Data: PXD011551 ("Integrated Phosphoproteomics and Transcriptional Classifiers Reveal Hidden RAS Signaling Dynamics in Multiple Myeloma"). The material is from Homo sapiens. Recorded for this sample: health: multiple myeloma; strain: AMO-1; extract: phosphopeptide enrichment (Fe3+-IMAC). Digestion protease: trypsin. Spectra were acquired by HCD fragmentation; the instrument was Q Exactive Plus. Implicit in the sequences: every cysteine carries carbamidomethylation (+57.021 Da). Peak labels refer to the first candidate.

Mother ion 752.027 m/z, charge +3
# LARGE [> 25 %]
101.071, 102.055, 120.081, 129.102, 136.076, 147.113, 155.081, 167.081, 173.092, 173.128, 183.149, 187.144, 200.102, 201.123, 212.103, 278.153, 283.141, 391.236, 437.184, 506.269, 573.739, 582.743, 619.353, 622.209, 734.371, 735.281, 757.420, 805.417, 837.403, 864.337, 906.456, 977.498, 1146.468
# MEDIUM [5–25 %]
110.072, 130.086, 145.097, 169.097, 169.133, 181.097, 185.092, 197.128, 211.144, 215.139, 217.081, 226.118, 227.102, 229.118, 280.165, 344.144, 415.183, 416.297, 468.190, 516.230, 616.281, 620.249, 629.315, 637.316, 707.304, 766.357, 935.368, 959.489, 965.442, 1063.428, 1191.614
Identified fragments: y1 +K 147.113, y2 +M 278.153, y3 +L 391.236, y4 +D 506.269, y5 +L 619.353, y6 +D 734.371, y7 +A 805.417, y8 +T 906.456, y9 +A 977.498, y11 +TL 1191.614, b2 +VP 197.128, b5 +T(ph)DE 622.209, b6 +I 735.281, b7 +E 864.337, b8 +A 935.368, b9 +Q 1063.428, y1-H2O 129.102, y1-NH3 130.086, y9-H2O 959.489, b3-H3PO4 280.165, b6-H3PO4 637.316, b7-H3PO4 766.357, b8-H3PO4 837.403, b9-H3PO4 965.442, b10-H2O 1146.468, a2 169.133, a6 707.304, internal AT-CO 145.097, internal AT-H2O 155.081, internal AT 173.092, internal TL-CO 187.144, internal AQ 200.102, internal DL-CO 201.123, internal TL 215.139, internal DL 229.118, internal DLD 344.144, internal ADLD 415.183, imm Q 101.071, imm E 102.055
Best match: VPT(ph)DEIEAQTLATADLDLMK (0.95)
Formula: C93H157N22O38PS
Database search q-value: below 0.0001
Order not shown by the fragments: V1-P2, T3-E5, T10-L11